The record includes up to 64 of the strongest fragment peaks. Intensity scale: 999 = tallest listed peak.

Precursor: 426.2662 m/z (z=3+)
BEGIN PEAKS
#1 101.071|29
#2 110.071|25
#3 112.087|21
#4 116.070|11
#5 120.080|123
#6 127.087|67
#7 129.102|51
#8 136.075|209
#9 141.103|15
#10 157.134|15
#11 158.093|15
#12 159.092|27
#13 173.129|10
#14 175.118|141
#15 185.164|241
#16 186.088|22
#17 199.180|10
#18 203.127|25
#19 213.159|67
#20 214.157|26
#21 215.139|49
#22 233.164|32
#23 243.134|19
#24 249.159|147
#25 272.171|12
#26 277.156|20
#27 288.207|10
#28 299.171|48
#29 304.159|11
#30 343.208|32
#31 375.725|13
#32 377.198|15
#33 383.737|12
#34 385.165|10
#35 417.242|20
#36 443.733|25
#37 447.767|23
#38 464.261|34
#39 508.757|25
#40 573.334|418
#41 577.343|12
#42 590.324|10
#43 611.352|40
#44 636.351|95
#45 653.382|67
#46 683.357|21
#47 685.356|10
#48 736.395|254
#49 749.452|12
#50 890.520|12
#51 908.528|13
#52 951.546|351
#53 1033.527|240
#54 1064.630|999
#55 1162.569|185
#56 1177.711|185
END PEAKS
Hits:
1. VLLGQLPGRPAR	99%
Formula: C57H101N19O14
Precursor mass error: -0.6 ppm
Backbone bonds with an ion: 8 of 11
Neutral mass: 1275.777 Da
Identified fragments:
101.071  imm. Q
112.087  imm. R-NH3
158.093  y1-NH3
175.118  y1
185.164  a2
186.088  internal GQ
213.159  b2
299.171  internal LGQ
343.208  y3
383.737  y7++
447.767  y8++
636.351  y6-NH3
653.382  y6
951.546  y9
1064.630  y10
1177.711  y11

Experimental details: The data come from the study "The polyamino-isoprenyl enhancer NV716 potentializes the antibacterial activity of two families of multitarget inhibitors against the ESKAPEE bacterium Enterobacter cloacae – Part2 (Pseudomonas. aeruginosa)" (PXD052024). The sample is from Pseudomonas aeruginosa BWHPSA046. Recorded for this sample: strain: PAO1; material: total cell lysate; extract: streptavidin enrichment of desthiobiotin-clicked proteins. The proteins underwent trypsin digestion. Which instrument? Q Exactive Plus. Where isotope peaks gave a fragment's charge, it was converted to its singly charged m/z.